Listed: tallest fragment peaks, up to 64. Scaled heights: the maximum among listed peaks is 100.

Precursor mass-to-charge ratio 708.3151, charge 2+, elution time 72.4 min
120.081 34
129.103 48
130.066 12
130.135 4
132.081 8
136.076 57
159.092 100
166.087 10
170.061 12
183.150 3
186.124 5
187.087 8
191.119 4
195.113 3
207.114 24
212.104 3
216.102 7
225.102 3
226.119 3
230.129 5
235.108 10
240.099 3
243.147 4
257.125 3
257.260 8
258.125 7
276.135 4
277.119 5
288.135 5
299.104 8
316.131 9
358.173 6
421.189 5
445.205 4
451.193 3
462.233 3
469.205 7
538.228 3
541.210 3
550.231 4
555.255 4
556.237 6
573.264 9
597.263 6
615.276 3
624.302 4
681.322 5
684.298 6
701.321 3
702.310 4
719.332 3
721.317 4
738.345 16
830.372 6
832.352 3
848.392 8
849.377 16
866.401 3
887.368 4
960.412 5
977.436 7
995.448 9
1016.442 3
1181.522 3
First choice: YAWEQGGKDSQF
Probability correct: 0.99
Modifications: none; Formula: C64H86N16O21; Theoretical neutral mass: 1414.6153 Da; Error: +0.2 ppm; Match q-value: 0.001; From protein: 2'-5'-oligoadenylate synthase 3 (OAS3, Q9Y6K5); Location: 978-989; Organism: Homo sapiens
Peak assignments: 120.081 is F immonium, 136.076 is Y immonium, 159.092 is W immonium, 166.087 is y1, 186.124 is internal GK, 207.114 is a2, 230.129 is internal AW-CO, 235.108 is b2, 243.147 is internal GGK, 258.125 is internal AW, 276.135 is y2-H2O, 277.119 is y2-NH3, 288.135 is internal WE-CO, 316.131 is internal WE, 358.173 is internal GGKD, 421.189 is b3, 550.231 is b4, 624.302 is y5, 681.322 is y6, 721.317 is y7-NH3, 738.345 is y7, 848.392 is y8-H2O, 849.377 is y8-NH3, 866.401 is y8, 977.436 is y9-H2O, 995.448 is y9, 1181.522 is y10

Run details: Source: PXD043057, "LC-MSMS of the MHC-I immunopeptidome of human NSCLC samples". The sample is from Homo sapiens. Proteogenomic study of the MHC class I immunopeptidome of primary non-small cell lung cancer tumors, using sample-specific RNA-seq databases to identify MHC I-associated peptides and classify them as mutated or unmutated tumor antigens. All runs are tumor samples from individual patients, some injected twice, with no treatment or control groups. Sample details: material: lung tumor tissue; clinical group: non-small cell lung carcinoma; extract: MHC class I immunoprecipitation (W6/32), eluted peptides. Digestion enzyme: none used. The instrument in this experiment was orbitrap.